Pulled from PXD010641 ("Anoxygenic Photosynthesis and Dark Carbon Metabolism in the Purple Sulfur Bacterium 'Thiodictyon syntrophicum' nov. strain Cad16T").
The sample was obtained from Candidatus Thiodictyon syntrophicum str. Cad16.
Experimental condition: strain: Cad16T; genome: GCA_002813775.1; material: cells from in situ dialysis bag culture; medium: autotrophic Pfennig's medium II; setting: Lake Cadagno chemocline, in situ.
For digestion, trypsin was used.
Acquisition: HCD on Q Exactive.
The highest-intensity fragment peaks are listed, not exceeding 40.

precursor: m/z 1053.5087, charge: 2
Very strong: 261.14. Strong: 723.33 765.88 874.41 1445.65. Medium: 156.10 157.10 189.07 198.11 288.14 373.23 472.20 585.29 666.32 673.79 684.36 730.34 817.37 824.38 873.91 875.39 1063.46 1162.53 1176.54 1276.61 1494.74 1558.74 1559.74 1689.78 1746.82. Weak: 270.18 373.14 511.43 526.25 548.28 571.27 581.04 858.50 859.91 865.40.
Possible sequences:
1. VGGEEVLVM[+15.9949]REDDIMGVIE 99%
PTMs: oxidation on M9 | Theoretical neutral mass: 2105.0021 Da | Intensity explained: 56% | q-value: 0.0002 | Protein match: Co-chaperonin GroES (groES, A0A2K8UEV6) | Protein positions: 77-95
Explained peaks: y2 (261.14), b13++ (723.33), b13 (1445.65), int. MGV (288.14), b16 (1746.82), b14 (1558.74), y10 (1176.54), b15 (1689.78), b16++ (873.91), b14-CH4SO (1494.74), b7 (684.36), b5 (472.20), int. MG (189.07), b2 (157.10), y5 (548.28), b16-NH3++ (865.40), int. GGEE (373.14), b6 (571.27), int. GVI (270.18)